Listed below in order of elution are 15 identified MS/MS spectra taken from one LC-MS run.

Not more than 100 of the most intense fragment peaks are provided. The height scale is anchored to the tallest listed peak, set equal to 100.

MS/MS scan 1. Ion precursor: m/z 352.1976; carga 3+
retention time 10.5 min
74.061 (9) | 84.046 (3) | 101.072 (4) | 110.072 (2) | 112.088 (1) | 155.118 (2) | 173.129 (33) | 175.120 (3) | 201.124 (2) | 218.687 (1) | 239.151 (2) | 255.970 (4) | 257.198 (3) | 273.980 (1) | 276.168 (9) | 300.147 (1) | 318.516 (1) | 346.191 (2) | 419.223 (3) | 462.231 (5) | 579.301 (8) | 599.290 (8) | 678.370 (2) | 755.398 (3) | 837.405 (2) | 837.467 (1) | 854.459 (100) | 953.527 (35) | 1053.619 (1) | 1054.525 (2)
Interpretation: TVVRHGETR (99%)
Ion assignments: {"y1+": 175.120, "y2+": 276.168, "y4+": 462.231, "y5+": 599.290, "y5++": 300.147, "y6+": 755.398, "y7+": 854.459, "y8+": 953.527, "y8+++": 318.516, "b2+": 201.124, "y7-NH3++": 419.223, "a1+": 74.061, "a2+": 173.129, "prec-H2O+++": 346.191, "imm. E-H2O": 84.046, "imm. H": 110.072, "imm. R-NH3": 112.088}

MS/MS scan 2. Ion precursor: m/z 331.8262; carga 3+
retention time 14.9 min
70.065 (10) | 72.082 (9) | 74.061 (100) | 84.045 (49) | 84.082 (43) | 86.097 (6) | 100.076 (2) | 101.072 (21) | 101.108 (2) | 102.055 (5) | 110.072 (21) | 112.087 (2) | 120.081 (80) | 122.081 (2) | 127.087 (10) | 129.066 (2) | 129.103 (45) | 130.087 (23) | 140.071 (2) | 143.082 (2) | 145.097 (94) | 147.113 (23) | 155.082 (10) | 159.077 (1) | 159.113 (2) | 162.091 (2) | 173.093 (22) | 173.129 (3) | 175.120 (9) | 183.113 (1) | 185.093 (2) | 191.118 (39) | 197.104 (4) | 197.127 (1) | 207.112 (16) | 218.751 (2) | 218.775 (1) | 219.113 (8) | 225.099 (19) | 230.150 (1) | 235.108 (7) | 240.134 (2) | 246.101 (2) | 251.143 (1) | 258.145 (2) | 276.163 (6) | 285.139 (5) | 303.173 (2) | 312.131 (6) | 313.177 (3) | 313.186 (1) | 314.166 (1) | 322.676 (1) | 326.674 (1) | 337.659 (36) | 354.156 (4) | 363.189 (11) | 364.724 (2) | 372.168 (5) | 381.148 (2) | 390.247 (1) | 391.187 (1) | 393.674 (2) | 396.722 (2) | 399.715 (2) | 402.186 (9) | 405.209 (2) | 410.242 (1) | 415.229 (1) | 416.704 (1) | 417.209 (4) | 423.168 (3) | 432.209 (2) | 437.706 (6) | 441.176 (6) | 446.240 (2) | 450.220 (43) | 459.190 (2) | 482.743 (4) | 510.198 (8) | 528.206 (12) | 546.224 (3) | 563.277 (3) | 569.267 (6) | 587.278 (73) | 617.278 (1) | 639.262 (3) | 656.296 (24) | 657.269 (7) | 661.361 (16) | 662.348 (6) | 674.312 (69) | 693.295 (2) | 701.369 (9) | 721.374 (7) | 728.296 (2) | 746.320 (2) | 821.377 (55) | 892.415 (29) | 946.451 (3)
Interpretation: TAFSHSSEK (99%)
Ion assignments: {"y1+": 147.113, "y1++": 74.061, "y3+": 363.189, "y4+": 450.220, "y5+": 587.278, "y6+": 674.312, "y6++": 337.659, "y7+": 821.377, "y8+": 892.415, "b2+": 173.093, "y1-H2O+": 129.103, "y1-NH3+": 130.087, "y2-H2O+": 258.145, "y4-H2O+": 432.209, "y5-H2O+": 569.267, "y5-H2O++": 285.139, "y6-H2O+": 656.296, "y7-H2O++": 402.186, "y8-H2O++": 437.706, "b2-H2O+": 155.082, "a2+": 145.097, "AF-CO internal": 191.118, "SH-CO internal": 197.104, "FS-CO internal": 207.112, "AF internal": 219.113, "SH internal": 225.099, "FS internal": 235.108, "SHS internal": 312.131, "FSH-H2O internal": 354.156, "FSH internal": 372.168, "HSSE internal": 441.176, "imm. E-H2O": 84.045, "imm. K-NH3": 84.082, "imm. K": 101.108, "imm. E": 102.055, "imm. H": 110.072, "imm. F": 120.081}

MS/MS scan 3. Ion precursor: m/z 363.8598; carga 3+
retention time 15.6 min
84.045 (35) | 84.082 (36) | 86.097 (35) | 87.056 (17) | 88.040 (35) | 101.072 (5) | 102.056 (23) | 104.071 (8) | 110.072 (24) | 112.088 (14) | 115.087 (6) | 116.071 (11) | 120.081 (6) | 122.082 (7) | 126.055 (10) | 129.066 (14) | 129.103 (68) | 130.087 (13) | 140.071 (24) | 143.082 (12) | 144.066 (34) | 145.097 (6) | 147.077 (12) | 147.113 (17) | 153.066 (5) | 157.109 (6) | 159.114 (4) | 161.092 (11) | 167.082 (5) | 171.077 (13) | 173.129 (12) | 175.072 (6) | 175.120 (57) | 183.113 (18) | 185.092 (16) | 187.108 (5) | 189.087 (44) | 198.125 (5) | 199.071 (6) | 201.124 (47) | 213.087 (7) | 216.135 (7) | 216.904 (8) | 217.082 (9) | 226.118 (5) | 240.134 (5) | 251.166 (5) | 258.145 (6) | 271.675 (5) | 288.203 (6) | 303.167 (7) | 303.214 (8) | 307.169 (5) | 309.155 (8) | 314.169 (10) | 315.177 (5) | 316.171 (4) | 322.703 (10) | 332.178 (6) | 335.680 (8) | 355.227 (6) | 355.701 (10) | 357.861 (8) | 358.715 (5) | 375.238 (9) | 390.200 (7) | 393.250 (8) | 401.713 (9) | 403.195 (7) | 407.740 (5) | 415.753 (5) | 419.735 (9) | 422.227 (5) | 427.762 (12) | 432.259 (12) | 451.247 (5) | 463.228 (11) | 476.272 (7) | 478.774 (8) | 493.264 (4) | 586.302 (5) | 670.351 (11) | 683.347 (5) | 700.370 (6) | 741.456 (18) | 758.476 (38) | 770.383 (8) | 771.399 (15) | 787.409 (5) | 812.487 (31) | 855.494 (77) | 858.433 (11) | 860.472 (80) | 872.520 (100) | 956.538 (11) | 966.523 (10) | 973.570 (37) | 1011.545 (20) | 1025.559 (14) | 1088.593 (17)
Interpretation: SSKSPGNGSLR (90%)
Ion assignments: {"y1+": 175.120, "y2+": 288.203, "y3+": 375.238, "y4+": 432.259, "y7+": 700.370, "y8+": 787.409, "b2+": 175.072, "b3+": 303.167, "b4+": 390.200, "y1-H2O+": 157.109, "y6-NH3+": 586.302, "y7-NH3+": 683.347, "y8-NH3+": 770.383, "y10-NH3++": 493.264, "b3-H2O++": 143.082, "a2+": 147.077, "prec-H2O+++": 357.861, "imm. K-NH3": 84.082, "imm. L/I": 86.097, "imm. N": 87.056, "imm. R-NH3": 112.088}

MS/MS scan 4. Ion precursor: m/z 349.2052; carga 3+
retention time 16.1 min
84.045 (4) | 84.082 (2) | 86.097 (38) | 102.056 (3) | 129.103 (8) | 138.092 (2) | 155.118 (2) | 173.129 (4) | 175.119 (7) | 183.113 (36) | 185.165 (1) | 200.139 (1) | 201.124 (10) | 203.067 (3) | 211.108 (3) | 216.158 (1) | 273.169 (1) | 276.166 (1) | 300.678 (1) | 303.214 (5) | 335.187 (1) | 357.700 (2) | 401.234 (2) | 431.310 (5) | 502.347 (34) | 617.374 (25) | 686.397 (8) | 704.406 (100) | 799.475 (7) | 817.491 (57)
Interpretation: EVLSDAKKR (99%)
Ion assignments: {"y1+": 175.119, "y2+": 303.214, "y3+": 431.310, "y3++": 216.158, "y4+": 502.347, "y5+": 617.374, "y6+": 704.406, "y7+": 817.491, "y7+++": 273.169, "y5-NH3++": 300.678, "y6-H2O+": 686.397, "y7-H2O+": 799.475, "b2-H2O+": 211.108, "a1+": 102.056, "a2+": 201.124, "AK internal": 200.139, "SD internal": 203.067, "imm. E-H2O": 84.045, "imm. K-NH3": 84.082, "imm. L/I": 86.097}

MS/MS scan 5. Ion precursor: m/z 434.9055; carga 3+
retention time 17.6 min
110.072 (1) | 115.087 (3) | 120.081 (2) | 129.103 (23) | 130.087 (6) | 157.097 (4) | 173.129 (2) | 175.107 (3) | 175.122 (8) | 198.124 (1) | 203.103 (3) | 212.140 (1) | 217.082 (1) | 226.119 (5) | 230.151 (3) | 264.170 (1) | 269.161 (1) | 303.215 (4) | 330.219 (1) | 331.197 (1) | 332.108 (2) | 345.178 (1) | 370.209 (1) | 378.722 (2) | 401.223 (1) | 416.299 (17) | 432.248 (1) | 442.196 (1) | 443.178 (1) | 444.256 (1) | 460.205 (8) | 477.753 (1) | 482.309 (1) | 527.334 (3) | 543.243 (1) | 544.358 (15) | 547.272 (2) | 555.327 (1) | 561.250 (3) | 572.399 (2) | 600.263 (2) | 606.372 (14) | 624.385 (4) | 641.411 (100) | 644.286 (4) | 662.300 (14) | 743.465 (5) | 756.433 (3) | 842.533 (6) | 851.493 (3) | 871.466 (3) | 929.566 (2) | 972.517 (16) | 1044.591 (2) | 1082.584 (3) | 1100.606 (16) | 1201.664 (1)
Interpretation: TTKTDDPQLKR (99%)
Ion assignments: {"y1+": 175.122, "y2+": 303.215, "y3+": 416.299, "y4+": 544.358, "y5+": 641.411, "y6+": 756.433, "y6++": 378.722, "y7+": 871.466, "y8+": 972.517, "y9+": 1100.606, "y10+": 1201.664, "y10+++": 401.223, "b2+": 203.103, "b3+": 331.197, "b4+": 432.248, "b5+": 547.272, "b6+": 662.300, "y4-NH3+": 527.334, "y4-NH3++": 264.170, "y5-NH3+": 624.385, "y6-NH3++": 370.209, "y8-H2O++": 477.753, "b3-H2O++": 157.097, "b6-H2O+": 644.286, "a2+": 175.107, "PQ-CO internal": 198.124, "TK-H2O internal": 212.140, "TD internal": 217.082, "PQ internal": 226.119, "TK internal": 230.151, "TDD internal": 332.108, "KTD internal": 345.178, "KTDD internal": 460.205}

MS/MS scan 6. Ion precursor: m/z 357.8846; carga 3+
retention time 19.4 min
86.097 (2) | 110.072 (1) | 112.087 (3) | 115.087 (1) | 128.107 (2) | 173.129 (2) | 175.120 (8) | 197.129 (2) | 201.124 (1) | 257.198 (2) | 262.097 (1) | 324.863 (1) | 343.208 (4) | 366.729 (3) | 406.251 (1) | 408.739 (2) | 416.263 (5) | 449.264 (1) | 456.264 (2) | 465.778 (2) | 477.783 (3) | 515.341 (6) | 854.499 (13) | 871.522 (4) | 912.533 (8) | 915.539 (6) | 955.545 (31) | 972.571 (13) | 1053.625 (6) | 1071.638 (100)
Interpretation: VTAREAIRR (98%)
Ion assignments: {"y1+": 175.120, "y4+": 515.341, "y7+": 871.522, "y8+": 972.571, "y8+++": 324.863, "b2+": 201.124, "b8++": 449.264, "y7-NH3+": 854.499, "y8-NH3+": 955.545, "y8-H2O++": 477.783, "a2+": 173.129, "prec+": 1071.638, "imm. L/I": 86.097, "imm. R-NH3": 112.087}

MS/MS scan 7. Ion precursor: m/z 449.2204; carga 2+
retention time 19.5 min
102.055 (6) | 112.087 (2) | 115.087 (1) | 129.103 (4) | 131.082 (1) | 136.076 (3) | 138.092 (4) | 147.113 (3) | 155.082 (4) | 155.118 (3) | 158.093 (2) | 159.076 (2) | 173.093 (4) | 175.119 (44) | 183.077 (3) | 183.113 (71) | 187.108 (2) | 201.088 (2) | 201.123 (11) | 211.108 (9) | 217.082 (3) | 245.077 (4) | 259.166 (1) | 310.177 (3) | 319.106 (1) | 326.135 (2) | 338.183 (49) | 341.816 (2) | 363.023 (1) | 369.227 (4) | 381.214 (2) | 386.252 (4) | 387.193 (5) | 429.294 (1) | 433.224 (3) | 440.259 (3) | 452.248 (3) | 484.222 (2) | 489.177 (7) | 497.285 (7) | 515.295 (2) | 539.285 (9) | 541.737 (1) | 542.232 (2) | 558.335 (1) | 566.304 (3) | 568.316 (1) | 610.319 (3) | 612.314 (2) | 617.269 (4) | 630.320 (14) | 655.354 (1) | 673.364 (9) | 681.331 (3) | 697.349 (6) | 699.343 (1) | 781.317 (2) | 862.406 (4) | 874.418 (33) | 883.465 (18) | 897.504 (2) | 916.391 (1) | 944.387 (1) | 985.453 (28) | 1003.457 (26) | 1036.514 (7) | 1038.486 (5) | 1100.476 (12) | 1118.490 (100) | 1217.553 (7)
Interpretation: EASASAAYK (90%)
Ion assignments: {"y1+": 147.113, "y2+": 310.177, "y3+": 381.214, "y4+": 452.248, "y5+": 539.285, "y6+": 610.319, "y7+": 697.349, "b2+": 201.088, "y1-H2O+": 129.103, "b2-H2O+": 183.077, "a1+": 102.055, "a2+": 173.093, "imm. Y": 136.076}

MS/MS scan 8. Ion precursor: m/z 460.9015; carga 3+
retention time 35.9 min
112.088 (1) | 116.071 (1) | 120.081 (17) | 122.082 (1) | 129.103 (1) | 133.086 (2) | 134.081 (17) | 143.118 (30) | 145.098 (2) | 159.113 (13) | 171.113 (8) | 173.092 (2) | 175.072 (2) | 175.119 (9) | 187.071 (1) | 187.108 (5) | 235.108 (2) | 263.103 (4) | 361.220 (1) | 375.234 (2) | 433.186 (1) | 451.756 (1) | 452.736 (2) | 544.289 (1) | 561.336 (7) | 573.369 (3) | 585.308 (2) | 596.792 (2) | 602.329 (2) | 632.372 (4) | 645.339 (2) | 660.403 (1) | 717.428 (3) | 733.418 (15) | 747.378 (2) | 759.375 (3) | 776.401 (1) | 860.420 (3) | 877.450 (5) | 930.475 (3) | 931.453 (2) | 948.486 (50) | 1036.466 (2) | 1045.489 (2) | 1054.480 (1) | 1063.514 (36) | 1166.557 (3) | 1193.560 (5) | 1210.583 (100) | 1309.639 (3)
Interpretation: AVFDATNTTRER (99%)
Ion assignments: {"y1+": 175.119, "y6+": 776.401, "y7+": 877.450, "y8+": 948.486, "y9+": 1063.514, "y10+": 1210.583, "b2+": 171.113, "y4-NH3+": 544.289, "y5-NH3+": 645.339, "y6-NH3+": 759.375, "y7-NH3+": 860.420, "y8-H2O+": 930.475, "y8-NH3+": 931.453, "y10-NH3+": 1193.560, "y10-H2O++": 596.792, "a2+": 143.118, "AT-CO internal": 145.098, "AT internal": 173.092, "DA internal": 187.071, "FD-CO internal": 235.108, "FD internal": 263.103, "imm. R-NH3": 112.088, "imm. F": 120.081}
Probably mixed in: SVTASVVTR [z=2] - b2+ 187.108, y3+ 375.234, y5+ 561.336, y6+ 632.372, y7+ 733.418

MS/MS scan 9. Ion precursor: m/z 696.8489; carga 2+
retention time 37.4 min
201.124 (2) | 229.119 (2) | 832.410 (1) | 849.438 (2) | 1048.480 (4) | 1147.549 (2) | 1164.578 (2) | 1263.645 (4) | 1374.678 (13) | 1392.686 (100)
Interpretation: EVVSEQEFRNR (90%)
Ion assignments: {"y6+": 849.438, "y9+": 1164.578, "y10+": 1263.645, "b2+": 229.119, "y6-NH3+": 832.410, "y8-NH3+": 1048.480, "y9-NH3+": 1147.549, "a2+": 201.124, "prec+": 1392.686}

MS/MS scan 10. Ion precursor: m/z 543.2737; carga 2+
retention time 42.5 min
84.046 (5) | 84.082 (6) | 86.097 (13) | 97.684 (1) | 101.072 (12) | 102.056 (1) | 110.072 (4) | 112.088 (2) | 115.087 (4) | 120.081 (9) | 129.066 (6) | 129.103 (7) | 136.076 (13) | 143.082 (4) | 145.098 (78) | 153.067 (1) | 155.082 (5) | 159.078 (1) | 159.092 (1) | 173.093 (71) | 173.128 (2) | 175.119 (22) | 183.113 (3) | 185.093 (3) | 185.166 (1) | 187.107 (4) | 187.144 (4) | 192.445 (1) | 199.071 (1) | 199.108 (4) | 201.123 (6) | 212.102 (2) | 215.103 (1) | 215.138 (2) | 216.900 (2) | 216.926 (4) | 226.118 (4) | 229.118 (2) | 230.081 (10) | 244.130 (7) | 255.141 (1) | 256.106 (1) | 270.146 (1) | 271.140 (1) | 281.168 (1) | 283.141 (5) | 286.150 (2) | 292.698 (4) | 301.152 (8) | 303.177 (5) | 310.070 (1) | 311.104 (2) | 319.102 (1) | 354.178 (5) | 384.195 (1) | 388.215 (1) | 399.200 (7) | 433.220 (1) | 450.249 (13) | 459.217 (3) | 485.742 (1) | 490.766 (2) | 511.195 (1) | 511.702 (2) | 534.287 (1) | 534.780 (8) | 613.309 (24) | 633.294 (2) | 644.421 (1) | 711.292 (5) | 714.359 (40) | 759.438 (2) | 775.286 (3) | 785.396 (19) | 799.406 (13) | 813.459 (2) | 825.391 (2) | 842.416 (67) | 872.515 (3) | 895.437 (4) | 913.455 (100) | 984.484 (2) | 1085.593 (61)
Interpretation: TAAGATYFQR (99%)
Ion assignments: {"y1+": 175.119, "y2+": 303.177, "y3+": 450.249, "y4+": 613.309, "y5+": 714.359, "y6+": 785.396, "y7+": 842.416, "y8+": 913.455, "y9+": 984.484, "b2+": 173.093, "b3+": 244.130, "b4+": 301.152, "y2-NH3+": 286.150, "y3-NH3+": 433.220, "y6-H2O++": 384.195, "y7-NH3+": 825.391, "y8-H2O+": 895.437, "b2-H2O+": 155.082, "b3-H2O+": 226.118, "b4-H2O+": 283.141, "b5-H2O+": 354.178, "a2+": 145.098, "AA-CO internal": 115.087, "AG internal": 129.066, "AA internal": 143.082, "AAGA internal": 271.140, "imm. Q-NH3": 84.046, "imm. Q": 101.072, "imm. R-NH3": 112.088, "imm. F": 120.081, "imm. Y": 136.076}

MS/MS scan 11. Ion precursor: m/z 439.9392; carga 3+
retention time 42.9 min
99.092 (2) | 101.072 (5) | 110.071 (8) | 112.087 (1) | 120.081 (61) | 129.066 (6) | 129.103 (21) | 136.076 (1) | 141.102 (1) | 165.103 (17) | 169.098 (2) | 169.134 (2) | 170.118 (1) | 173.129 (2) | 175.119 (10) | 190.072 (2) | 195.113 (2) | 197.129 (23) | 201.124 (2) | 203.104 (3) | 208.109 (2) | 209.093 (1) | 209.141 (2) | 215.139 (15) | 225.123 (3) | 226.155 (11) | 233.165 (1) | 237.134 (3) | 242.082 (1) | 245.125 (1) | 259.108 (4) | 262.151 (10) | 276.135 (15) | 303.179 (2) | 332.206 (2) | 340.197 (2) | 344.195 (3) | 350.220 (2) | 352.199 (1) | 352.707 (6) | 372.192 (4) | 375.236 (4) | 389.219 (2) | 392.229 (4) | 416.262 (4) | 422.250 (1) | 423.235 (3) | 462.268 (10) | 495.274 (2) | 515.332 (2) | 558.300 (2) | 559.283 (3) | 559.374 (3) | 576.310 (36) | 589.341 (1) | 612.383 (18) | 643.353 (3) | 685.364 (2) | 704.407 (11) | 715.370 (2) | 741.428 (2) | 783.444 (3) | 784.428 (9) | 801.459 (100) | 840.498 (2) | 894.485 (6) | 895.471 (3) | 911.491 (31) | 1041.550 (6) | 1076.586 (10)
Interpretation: HVIKVEPVIQR (90%)
Ion assignments: {"y1+": 175.119, "y2+": 303.179, "y3+": 416.262, "y4+": 515.332, "y5+": 612.383, "y6+": 741.428, "y7+": 840.498, "b2+": 237.134, "b3+": 350.220, "b3-H2O+": 332.206, "b5-H2O+": 559.374, "a2+": 209.141, "imm. Q": 101.072, "imm. H": 110.071, "imm. R-NH3": 112.087}
Probably mixed in: EIFQPKNSISR [z=3] - y2+ 262.151, y3+ 375.236, y4+ 462.268, y5+ 576.310, y6+ 704.407, y7+ 801.459, y9+ 1076.586

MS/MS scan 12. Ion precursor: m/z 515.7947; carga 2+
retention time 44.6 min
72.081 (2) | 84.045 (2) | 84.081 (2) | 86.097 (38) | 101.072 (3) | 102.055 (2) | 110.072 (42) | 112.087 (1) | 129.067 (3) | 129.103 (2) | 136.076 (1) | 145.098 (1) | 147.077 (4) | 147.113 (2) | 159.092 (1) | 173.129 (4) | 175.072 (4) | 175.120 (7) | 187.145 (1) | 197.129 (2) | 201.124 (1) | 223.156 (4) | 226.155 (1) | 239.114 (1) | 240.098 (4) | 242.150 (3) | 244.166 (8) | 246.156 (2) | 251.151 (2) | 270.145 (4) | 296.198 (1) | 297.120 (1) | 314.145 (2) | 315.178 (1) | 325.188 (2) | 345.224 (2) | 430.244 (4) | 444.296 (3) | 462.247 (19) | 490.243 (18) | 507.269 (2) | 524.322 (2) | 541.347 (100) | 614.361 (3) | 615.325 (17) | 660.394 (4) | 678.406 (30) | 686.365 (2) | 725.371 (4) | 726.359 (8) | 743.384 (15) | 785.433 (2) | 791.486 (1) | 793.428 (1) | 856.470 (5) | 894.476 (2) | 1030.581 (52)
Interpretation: (pyro)-QQIHPVVAR (99%)
Ion assignments: {"y1+": 175.120, "y2+": 246.156, "y3+": 345.224, "y4+": 444.296, "y5+": 541.347, "y6+": 678.406, "y7+": 791.486, "b2+": 240.098, "b4+": 490.243, "b6+": 686.365, "b7+": 785.433, "b8+": 856.470, "y5-NH3+": 524.322, "a1+": 84.045, "a3+": 325.188, "a4+": 462.247, "prec+": 1030.581, "PV internal": 197.129, "IH-CO internal": 223.156, "QI internal": 242.150, "IH internal": 251.151, "PVV internal": 296.198, "imm. V": 72.081, "imm. L/I": 86.097, "imm. Q": 101.072, "imm. H": 110.072, "imm. R-NH3": 112.087}

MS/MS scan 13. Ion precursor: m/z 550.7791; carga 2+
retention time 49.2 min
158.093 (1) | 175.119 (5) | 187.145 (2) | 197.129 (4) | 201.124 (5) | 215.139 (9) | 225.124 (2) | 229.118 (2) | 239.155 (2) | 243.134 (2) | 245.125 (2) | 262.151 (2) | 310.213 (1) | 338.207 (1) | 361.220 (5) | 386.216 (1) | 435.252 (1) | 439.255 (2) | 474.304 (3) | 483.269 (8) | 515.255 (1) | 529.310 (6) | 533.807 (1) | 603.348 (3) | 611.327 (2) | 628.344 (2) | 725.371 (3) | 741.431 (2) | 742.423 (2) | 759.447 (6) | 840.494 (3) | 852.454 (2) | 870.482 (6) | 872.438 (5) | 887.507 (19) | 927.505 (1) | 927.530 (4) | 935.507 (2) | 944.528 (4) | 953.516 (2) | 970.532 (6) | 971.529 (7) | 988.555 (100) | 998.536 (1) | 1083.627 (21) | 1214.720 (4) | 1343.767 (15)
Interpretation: DIFNQPPNR (90%)
Ion assignments: {"y1+": 175.119, "y3+": 386.216, "y4+": 483.269, "y5+": 611.327, "y6+": 725.371, "y7+": 872.438, "b2+": 229.118, "y1-NH3+": 158.093, "a2+": 201.124}

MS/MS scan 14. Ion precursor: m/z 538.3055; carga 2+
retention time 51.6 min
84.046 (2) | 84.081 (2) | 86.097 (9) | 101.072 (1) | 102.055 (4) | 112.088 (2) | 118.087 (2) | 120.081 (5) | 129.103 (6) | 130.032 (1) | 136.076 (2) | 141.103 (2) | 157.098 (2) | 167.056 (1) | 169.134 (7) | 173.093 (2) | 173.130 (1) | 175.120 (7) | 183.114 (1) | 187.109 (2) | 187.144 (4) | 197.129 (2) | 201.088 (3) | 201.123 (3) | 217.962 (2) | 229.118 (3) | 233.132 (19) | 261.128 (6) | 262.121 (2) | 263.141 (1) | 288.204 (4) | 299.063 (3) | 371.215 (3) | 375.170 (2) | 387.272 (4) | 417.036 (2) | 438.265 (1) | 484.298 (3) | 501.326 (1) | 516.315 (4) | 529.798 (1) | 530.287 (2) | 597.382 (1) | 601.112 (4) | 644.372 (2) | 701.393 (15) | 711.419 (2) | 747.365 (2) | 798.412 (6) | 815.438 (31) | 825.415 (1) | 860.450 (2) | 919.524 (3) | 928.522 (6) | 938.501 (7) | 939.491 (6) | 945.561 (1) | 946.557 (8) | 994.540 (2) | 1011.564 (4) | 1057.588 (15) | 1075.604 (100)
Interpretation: EAFNIIGRR (90%)
Ion assignments: {"y1+": 175.120, "y4+": 501.326, "y7++": 438.265, "y8+": 946.557, "b2+": 201.088, "y3-NH3+": 371.215, "y4-NH3+": 484.298, "y5-NH3+": 597.382, "y6-NH3+": 711.419, "a1+": 102.055, "a2+": 173.093, "prec-NH3++": 529.798, "prec+": 1075.604, "imm. E-H2O": 84.046, "imm. L/I": 86.097, "imm. R-NH3": 112.088, "imm. F": 120.081}
Probably mixed in: M(ox)LNGQEVRL [z=2] - b2+ 261.128, y2+ 288.204, b3+ 375.170, y3+ 387.272, y4+ 516.315, y5+ 644.372, y6+ 701.393, y7+ 815.438, y8+ 928.522

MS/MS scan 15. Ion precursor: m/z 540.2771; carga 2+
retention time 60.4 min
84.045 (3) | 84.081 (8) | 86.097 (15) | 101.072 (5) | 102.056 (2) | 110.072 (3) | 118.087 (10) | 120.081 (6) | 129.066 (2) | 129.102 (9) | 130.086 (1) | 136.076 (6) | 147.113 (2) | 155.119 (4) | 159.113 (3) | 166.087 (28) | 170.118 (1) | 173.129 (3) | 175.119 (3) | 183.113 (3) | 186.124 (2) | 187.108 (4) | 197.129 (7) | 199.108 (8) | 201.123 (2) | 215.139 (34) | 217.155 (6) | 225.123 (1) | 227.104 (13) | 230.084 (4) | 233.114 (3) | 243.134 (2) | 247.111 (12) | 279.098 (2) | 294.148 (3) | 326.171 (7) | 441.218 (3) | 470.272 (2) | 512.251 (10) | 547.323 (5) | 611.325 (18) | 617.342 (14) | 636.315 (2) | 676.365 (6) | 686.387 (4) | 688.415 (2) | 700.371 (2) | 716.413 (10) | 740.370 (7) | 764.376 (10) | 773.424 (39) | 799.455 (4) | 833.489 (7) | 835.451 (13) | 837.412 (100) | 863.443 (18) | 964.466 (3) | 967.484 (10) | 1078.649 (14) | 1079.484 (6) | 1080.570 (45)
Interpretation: EIPEVAFM(ox)K (99%)
Ion assignments: {"y1+": 147.113, "y2+": 294.148, "y3+": 441.218, "y4+": 512.251, "y5+": 611.325, "y6+": 740.370, "y7+": 837.412, "b2+": 243.134, "y1-H2O+": 129.102, "y1-NH3+": 130.086, "y5-CH4SO+": 547.323, "y6-CH4SO+": 676.365, "y7-CH4SO+": 773.424, "b2-H2O+": 225.123, "a1+": 102.056, "a2+": 215.139, "PEV internal": 326.171, "imm. E-H2O": 84.045, "imm. K-NH3": 84.081, "imm. L/I": 86.097, "imm. F": 120.081}
Probably mixed in: VM(ox)FGGKQVVV [z=2] - y1+ 118.087, y2+ 217.155, b2+ 247.111, b6+ 636.315, b7+ 764.376, y8+ 833.489, b8+ 863.443

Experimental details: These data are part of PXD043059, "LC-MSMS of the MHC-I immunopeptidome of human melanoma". The sample was taken from Homo sapiens. Sample conditions: extract: MHC class I immunoprecipitated peptides. The experiment did not involve protease digestion of the sample. Instrument | orbitrap.